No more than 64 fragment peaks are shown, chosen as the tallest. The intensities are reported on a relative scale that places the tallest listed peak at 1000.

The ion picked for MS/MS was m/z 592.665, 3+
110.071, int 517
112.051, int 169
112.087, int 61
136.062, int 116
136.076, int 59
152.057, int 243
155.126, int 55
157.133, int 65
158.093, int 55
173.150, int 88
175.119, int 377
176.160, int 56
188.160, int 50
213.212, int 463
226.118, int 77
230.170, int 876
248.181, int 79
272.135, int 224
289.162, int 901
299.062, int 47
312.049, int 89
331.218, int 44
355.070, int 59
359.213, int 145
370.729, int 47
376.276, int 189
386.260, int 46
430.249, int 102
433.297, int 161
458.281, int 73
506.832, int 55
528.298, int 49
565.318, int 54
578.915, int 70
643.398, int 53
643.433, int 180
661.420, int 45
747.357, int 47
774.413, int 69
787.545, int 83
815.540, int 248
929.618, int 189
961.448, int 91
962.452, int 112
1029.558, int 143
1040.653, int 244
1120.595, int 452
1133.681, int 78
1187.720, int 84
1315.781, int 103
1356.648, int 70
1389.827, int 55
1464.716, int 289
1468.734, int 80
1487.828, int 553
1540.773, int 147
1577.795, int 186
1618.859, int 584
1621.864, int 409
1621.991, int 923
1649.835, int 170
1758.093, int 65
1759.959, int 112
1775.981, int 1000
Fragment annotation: y1 +R at 175.12 | y2 +N at 289.16 | y8 at 961.45 | b1 +(tmt)-E at 359.21 | b2 +V at 458.28 | b3 +K(tmt) at 815.54 | b5 +PQ at 1040.65 | b6 +F at 1187.72 | b7 +Q at 1315.78 | b9 +GD at 1487.83 | y1-NH3 at 158.09 | y2-NH3 at 272.14 | a1 at 331.22 | a3 at 787.55 | p at 1775.98 | immonium R-NH3 at 112.09 | cleaved tag at 230.17
Interpretation: (tmt)-EVK(tmt)PQFQGDNR [near certain, 99%]
Molecular formula: C72[13C]8H128N20[15N]2O23 | Share of listed intensity explained: 41% | Protein match: MTOR-associated protein MEAK7 (MEAK7, Q6P9B6) | Observed mass: 1774.973 Da

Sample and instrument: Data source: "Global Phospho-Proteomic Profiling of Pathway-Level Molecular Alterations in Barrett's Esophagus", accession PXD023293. Species: Homo sapiens. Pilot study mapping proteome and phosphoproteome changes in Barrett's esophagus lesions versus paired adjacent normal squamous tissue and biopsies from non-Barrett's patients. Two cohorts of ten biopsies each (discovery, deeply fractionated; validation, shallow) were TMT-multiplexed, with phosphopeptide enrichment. The sample: material: esophageal biopsy; multiplexed: Barrett's esophagus, paired adjacent normal and non-Barrett's control biopsies. Proteolysis: trypsin. Mass spectrometer: Q Exactive HF-X. Fragment peaks have been charge-reduced to 1+ wherever their charge could be determined.